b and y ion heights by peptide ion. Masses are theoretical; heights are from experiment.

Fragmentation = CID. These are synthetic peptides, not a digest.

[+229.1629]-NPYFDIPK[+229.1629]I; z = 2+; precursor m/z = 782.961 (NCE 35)
344.213 <33> [b1+]
441.266 <3> [b2+]
489.360 <4> [y2+]
586.413 <75> [y3+]
604.329 <9> [b3+]
611.358 <1> [y8++]
699.497 <83> [y4+]
717.413 <30> [b8++]
751.398 <10> [b4+]
814.524 <11> [y5+]
866.425 <100> [b5+]
961.592 <11> [y6+]
979.509 <31> [b6+]
1124.655 <3> [y7+]
1221.708 <46> [y8+]

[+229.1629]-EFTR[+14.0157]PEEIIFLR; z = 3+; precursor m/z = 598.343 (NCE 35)
175.119 <4> [y1+]
288.203 <3> [y2+]
331.223 <3> [y5++]
359.213 <9> [b1+]
389.226 <13> [b4++]
435.271 <8> [y3+]
437.753 <4> [b5++]
460.266 <3> [y7++]
502.274 <24> [b6++]
506.281 <12> [b2+]
508.792 <23> [y8++]
548.355 <16> [y4+]
566.795 <29> [b7++]
607.329 <11> [b3+]
623.337 <32> [b8++]
644.375 <5> [y10++]
661.440 <18> [y5+]
679.880 <66> [b9++]
717.909 <22> [y11++]
753.414 <100> [b10++]
777.446 <2> [b4+]
790.482 <24> [y6+]
809.956 <37> [b11++]
874.498 <1> [b5+]
919.525 <7> [y7+]
1016.578 <21> [y8+]
1358.752 <2> [b9+]

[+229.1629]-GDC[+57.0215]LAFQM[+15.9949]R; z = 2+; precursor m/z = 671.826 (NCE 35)
287.192 <4> [b1+]
322.154 <1> [y2+]
402.219 <100> [b2+]
450.213 <3> [y3+]
471.220 <1> [y7++]
562.249 <13> [b3+]
597.281 <28> [y4+]
675.333 <4> [b4+]
746.370 <34> [b5+]
781.403 <4> [y6+]
893.439 <22> [b6+]
941.433 <64> [y7+]
1021.497 <19> [b7+]
1056.460 <4> [y8+]
1168.533 <10> [b8+]

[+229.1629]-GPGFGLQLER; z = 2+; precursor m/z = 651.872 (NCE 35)
287.192 <41> [b1+]
304.162 <6> [y2+]
417.246 <9> [y3+]
441.266 <19> [b3+]
508.780 <9> [y9++]
545.304 <16> [y4+]
588.334 <100> [b4+]
645.356 <44> [b5+]
658.388 <6> [y5+]
715.410 <34> [y6+]
758.440 <56> [b6+]
862.478 <16> [y7+]
886.498 <94> [b7+]
919.500 <12> [y8+]
999.582 <44> [b8+]
1016.552 <69> [y9+]
1128.625 <91> [b9+]

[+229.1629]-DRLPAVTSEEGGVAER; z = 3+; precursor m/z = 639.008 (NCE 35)
251.153 <15> [b2++]
294.659 <1> [y6++]
304.162 <4> [y2+]
307.695 <3> [b3++]
345.197 <11> [b1+]
356.221 <4> [b4++]
359.180 <1> [y7++]
375.199 <16> [y3+]
391.740 <16> [b5++]
441.274 <23> [b6++]
474.267 <8> [y4+]
491.798 <24> [b7++]
501.298 <7> [b2+]
517.741 <6> [y10++]
531.289 <18> [y5+]
535.314 <18> [b8++]
567.275 <2> [y11++]
588.310 <100> [y6+]
599.835 <83> [b9++]
602.794 <17> [y12++]
614.382 <7> [b3+]
651.320 <6> [y13++]
664.356 <88> [b10++]
692.867 <21> [b11++]
707.862 <5> [y14++]
711.435 <2> [b4+]
717.353 <67> [y7+]
721.378 <91> [b12++]
770.912 <52> [b13++]
782.472 <12> [b5+]
785.913 <27> [y15++]
806.431 <58> [b14++]
846.395 <33> [y8+]
870.952 <97> [b15++]
881.541 <25> [b6+]
933.427 <51> [y9+]
982.588 <7> [b7+]
1034.475 <40> [y10+]
1069.620 <4> [b8+]
1133.543 <10> [y11+]
1198.663 <2> [b9+]
1204.580 <1> [y12+]
1301.633 <11> [y13+]
1414.717 <3> [y14+]
1441.748 <2> [b12+]

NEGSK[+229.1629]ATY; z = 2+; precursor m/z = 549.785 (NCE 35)
182.081 <12> [y1+]
244.093 <31> [b2+]
283.129 <38> [y2+]
301.114 <8> [b3+]
354.166 <15> [y3+]
356.216 <2> [y4++]
373.206 <6> [b5++]
388.146 <14> [b4+]
399.732 <18> [y5++]
408.724 <11> [b6++]
428.242 <45> [y6++]
459.248 <100> [b7++]
492.764 <28> [y7++]
711.424 <22> [y4+]
745.404 <48> [b5+]
798.456 <18> [y5+]
816.441 <69> [b6+]
855.477 <85> [y6+]
917.489 <6> [b7+]

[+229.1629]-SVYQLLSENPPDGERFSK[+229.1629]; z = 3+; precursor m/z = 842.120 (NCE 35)
317.202 <4> [b1+]
376.276 <7> [y1+]
383.742 <6> [y4++]
416.271 <6> [b2+]
463.308 <7> [y2+]
476.774 <100> [y6++]
534.288 <3> [y7++]
579.334 <8> [b3+]
582.814 <2> [y8++]
610.376 <11> [y3+]
631.341 <21> [y9++]
688.362 <36> [y10++]
707.393 <21> [b4+]
752.883 <6> [y11++]
766.477 <3> [y4+]
796.399 <20> [y12++]
820.477 <92> [b5+]
852.941 <7> [y13++]
909.483 <12> [y14++]
933.561 <18> [b6+]
952.541 <13> [y6+]
957.992 <4> [b15++]
973.513 <6> [y15++]
1020.593 <7> [b7+]
1031.526 <1> [b16++]
1055.044 <17> [y16++]
1067.568 <2> [y7+]
1075.042 <2> [b17++]
1104.578 <9> [y17++]
1149.635 <12> [b8+]
1164.621 <5> [y8+]
1261.674 <8> [y9+]
1263.678 <22> [b9+]
1375.717 <2> [y10+]
1572.811 <12> [b12+]
1591.791 <2> [y12+]

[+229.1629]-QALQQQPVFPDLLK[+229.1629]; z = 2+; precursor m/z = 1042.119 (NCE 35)
358.229 <8> [b1+]
376.276 <10> [y1+]
429.266 <12> [b2+]
489.360 <6> [y2+]
542.350 <17> [b3+]
602.444 <39> [y3+]
670.409 <22> [b4+]
717.471 <2> [y4+]
798.467 <32> [b5+]
814.524 <60> [y5+]
926.526 <83> [b6+]
961.592 <29> [y6+]
1023.578 <2> [b7+]
1060.660 <4> [y7+]
1122.647 <23> [b8+]
1157.713 <100> [y8+]
1269.715 <39> [b9+]
1285.772 <6> [y9+]
1413.830 <7> [y10+]
1481.795 <21> [b11+]
1541.889 <6> [y11+]
1594.879 <4> [b12+]
1654.973 <5> [y12+]
1707.963 <8> [b13+]
1726.010 <6> [y13+]

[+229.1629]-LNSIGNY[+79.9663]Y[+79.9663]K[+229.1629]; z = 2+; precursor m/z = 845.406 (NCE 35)
343.254 <10> [b1+]
376.276 <8> [y1+]
457.297 <24> [b2+]
544.329 <24> [b3+]
617.261 <2> [y7++]
619.305 <4> [y2+]
657.413 <74> [b4+]
714.435 <5> [b5+]
828.478 <26> [b6+]
862.335 <6> [y3+]
976.378 <4> [y4+]
1033.399 <100> [y5+]
1071.507 <3> [b7+]
1146.484 <9> [y6+]
1233.516 <16> [y7+]
1314.537 <4> [b8+]
1347.558 <10> [y8+]

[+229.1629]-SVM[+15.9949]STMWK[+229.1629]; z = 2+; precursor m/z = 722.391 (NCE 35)
317.202 <50> [b1+]
376.276 <100> [y1+]
416.271 <50> [b2+]
562.355 <100> [y2+]
693.396 <50> [y3+]
881.475 <100> [y5+]
882.426 <50> [b6+]

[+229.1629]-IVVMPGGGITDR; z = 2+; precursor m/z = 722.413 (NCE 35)
343.254 <59> [b1+]
391.194 <1> [y3+]
442.323 <66> [b2+]
504.278 <1> [y4+]
541.391 <83> [b3+]
561.299 <2> [y5+]
618.321 <4> [y6+]
672.432 <88> [b4+]
675.342 <8> [y7+]
769.484 <2> [b5+]
772.395 <100> [y8+]
826.506 <5> [b6+]
883.527 <4> [b7+]
903.435 <57> [y9+]
940.549 <12> [b8+]
1002.504 <68> [y10+]
1053.633 <11> [b9+]
1101.572 <93> [y11+]
1154.681 <4> [b10+]
1269.707 <36> [b11+]

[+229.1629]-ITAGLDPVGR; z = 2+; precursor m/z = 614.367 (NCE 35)
343.254 <4> [b1+]
428.262 <95> [y4+]
444.302 <2> [b2+]
515.339 <2> [b3+]
572.361 <2> [b4+]
685.445 <3> [b5+]
713.394 <2> [y7+]
784.431 <2> [y8+]
800.472 <100> [b6+]
885.479 <6> [y9+]
996.593 <1> [b8+]
1053.614 <1> [b9+]